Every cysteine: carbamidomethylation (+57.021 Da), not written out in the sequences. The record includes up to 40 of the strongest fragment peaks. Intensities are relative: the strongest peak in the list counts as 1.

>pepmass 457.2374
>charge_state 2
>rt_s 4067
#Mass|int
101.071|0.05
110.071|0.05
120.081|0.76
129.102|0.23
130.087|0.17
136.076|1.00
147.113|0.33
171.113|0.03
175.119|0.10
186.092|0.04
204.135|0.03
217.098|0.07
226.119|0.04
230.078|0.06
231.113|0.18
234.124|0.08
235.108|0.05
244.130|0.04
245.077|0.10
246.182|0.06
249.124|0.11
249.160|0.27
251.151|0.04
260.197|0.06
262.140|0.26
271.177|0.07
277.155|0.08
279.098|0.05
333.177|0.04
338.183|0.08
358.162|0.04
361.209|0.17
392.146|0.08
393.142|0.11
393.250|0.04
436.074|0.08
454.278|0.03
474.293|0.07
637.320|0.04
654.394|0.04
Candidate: YIEDFVK - 90%
Mods: none
Backbone bonds with an ion: 4 of 6
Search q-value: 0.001
Precursor neutral mass: 912.460 Da
Order taken from the database: Y1-I2, E3-D4
Matched peaks:
m/z 136.076: immonium Y
m/z 120.081: immonium F
m/z 147.113: y_1
m/z 249.160: a_2
m/z 129.102: y_1-18
m/z 130.087: y_1-17
m/z 245.077: internal ED
m/z 277.155: b_2
m/z 392.146: internal EDF
m/z 246.182: y_2
m/z 637.320: y_5
m/z 358.162: internal IED
m/z 393.250: y_3

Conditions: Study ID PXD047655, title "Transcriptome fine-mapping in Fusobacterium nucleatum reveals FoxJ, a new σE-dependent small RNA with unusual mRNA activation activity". The sample was sourced from Fusobacterium nucleatum subsp. nucleatum ATCC 23726. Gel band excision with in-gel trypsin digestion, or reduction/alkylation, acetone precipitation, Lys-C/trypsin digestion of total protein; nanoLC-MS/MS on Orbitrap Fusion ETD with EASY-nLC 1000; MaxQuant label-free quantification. The proteins were cleaved with trypsin. Mass spectrometer Orbitrap Fusion, fragmentation HCD.